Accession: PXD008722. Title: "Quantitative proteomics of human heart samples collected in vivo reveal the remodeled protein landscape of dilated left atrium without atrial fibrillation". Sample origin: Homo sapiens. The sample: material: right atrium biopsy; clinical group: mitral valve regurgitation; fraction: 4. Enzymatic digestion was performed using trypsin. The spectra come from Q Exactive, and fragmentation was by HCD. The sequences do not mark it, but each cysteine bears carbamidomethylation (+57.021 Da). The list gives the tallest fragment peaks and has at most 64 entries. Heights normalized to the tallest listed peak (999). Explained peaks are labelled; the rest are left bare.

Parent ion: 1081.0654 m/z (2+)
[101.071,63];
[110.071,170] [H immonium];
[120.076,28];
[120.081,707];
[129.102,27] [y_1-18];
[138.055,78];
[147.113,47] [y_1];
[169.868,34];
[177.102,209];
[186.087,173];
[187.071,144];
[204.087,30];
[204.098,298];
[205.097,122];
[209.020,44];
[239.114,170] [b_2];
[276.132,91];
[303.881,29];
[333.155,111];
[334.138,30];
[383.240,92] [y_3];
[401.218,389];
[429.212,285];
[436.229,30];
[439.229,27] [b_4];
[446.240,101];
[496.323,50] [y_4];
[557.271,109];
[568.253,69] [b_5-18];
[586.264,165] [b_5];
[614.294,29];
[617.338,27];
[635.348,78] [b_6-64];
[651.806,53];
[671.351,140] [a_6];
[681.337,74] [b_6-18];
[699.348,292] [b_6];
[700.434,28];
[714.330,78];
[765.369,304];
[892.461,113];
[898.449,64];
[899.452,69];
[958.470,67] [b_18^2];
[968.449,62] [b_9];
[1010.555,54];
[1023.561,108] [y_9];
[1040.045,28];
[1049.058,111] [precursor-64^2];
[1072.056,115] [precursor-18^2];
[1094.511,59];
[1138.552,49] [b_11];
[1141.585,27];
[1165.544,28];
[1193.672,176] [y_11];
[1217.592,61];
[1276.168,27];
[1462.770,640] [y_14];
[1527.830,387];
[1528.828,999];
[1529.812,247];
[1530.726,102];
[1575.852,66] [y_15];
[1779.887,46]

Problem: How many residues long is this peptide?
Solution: 20 residues.

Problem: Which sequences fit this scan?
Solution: HTVTM[+15.9949]IPGDGIGPELMLHVK
Assignment confidence: high
Runners-up: -

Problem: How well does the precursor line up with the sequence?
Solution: Error in ppm: +4.2 (calculated m/z 1081.0608).

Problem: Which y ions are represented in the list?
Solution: y1, y3, y4, y9, y11, y14 and y15.

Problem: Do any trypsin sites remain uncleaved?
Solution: Missed cleavages: none.